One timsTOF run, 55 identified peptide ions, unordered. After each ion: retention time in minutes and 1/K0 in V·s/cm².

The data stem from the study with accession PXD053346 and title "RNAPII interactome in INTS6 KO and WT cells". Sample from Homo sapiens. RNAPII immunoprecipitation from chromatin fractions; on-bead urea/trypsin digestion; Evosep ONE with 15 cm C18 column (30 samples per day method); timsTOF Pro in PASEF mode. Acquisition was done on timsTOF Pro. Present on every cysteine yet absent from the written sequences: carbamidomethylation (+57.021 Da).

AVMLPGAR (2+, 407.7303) RT 17.5 min; 1/K0 = 0.732
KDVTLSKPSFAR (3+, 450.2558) RT 13.7 min; 1/K0 = 0.780
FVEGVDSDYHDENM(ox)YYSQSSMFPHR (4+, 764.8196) RT 24.1 min; 1/K0 = 0.946
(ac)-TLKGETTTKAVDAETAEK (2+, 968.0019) RT 14.0 min; 1/K0 = 1.121
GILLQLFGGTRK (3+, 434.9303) RT 33.4 min; 1/K0 = 0.751
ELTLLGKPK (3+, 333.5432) RT 18.2 min; 1/K0 = 0.727
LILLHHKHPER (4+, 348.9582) RT 7.6 min; 1/K0 = 0.683
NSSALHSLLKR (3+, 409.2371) RT 14.2 min; 1/K0 = 0.720
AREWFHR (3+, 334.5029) RT 11.3 min; 1/K0 = 0.658
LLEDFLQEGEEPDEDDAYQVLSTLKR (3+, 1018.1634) RT 41.4 min; 1/K0 = 1.043
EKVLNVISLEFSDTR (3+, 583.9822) RT 32.4 min; 1/K0 = 0.809
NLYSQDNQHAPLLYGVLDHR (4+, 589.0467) RT 28.9 min; 1/K0 = 0.857
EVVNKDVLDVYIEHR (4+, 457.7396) RT 25.8 min; 1/K0 = 0.765
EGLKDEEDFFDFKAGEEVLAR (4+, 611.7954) RT 33.5 min; 1/K0 = 0.883
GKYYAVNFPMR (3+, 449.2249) RT 22.9 min; 1/K0 = 0.752
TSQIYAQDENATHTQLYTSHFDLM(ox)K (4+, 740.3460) RT 23.2 min; 1/K0 = 0.939
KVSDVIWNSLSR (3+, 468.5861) RT 27.3 min; 1/K0 = 0.729
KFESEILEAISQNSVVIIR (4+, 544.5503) RT 41.5 min; 1/K0 = 0.777
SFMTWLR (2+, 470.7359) RT 33.3 min; 1/K0 = 0.798
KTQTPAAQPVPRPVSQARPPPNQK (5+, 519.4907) RT 10.4 min; 1/K0 = 0.833
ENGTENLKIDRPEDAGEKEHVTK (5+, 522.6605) RT 11.5 min; 1/K0 = 0.833
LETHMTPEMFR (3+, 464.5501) RT 21.6 min; 1/K0 = 0.770
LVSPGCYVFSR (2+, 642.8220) RT 26.9 min; 1/K0 = 0.909
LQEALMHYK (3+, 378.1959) RT 15.6 min; 1/K0 = 0.706
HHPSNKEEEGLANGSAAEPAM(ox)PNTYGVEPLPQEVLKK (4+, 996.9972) RT 21.6 min; 1/K0 = 1.081
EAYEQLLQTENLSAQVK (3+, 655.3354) RT 29.8 min; 1/K0 = 0.897
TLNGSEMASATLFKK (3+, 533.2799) RT 23.1 min; 1/K0 = 0.833
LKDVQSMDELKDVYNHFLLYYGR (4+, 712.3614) RT 39.5 min; 1/K0 = 0.934
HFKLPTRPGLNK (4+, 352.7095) RT 14.1 min; 1/K0 = 0.704
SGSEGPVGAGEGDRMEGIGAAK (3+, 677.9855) RT 15.8 min; 1/K0 = 0.848
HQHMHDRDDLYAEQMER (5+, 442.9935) RT 10.9 min; 1/K0 = 0.768
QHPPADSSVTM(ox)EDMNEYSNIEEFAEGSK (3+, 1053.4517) RT 28.9 min; 1/K0 = 1.030
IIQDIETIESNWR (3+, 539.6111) RT 32.2 min; 1/K0 = 0.816
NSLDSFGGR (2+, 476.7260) RT 15.6 min; 1/K0 = 0.803
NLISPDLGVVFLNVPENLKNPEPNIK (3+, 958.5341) RT 42.2 min; 1/K0 = 1.008
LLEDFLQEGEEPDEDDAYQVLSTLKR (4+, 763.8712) RT 41.4 min; 1/K0 = 0.976
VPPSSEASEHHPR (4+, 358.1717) RT 5.0 min; 1/K0 = 0.650
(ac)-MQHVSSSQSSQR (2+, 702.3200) RT 9.5 min; 1/K0 = 0.951
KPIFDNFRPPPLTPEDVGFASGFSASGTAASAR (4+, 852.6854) RT 35.7 min; 1/K0 = 0.927
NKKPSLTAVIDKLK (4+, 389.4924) RT 20.5 min; 1/K0 = 0.739
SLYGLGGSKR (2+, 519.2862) RT 13.4 min; 1/K0 = 0.883
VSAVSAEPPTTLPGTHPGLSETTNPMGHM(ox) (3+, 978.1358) RT 24.2 min; 1/K0 = 1.012
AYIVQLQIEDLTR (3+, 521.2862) RT 36.6 min; 1/K0 = 0.788
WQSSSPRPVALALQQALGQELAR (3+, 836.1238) RT 38.1 min; 1/K0 = 0.971
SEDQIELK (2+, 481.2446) RT 14.5 min; 1/K0 = 0.807
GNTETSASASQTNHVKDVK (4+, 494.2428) RT 6.9 min; 1/K0 = 0.774
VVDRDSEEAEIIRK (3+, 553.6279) RT 12.5 min; 1/K0 = 0.821
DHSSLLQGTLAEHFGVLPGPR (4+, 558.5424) RT 33.4 min; 1/K0 = 0.869
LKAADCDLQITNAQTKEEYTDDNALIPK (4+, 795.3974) RT 24.6 min; 1/K0 = 0.987
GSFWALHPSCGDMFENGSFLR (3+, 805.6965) RT 36.9 min; 1/K0 = 0.921
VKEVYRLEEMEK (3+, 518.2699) RT 15.8 min; 1/K0 = 0.798
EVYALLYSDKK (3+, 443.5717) RT 21.7 min; 1/K0 = 0.765
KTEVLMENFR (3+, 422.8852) RT 19.4 min; 1/K0 = 0.726
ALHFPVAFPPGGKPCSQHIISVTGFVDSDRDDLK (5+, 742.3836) RT 31.8 min; 1/K0 = 0.993
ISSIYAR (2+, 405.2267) RT 13.2 min; 1/K0 = 0.754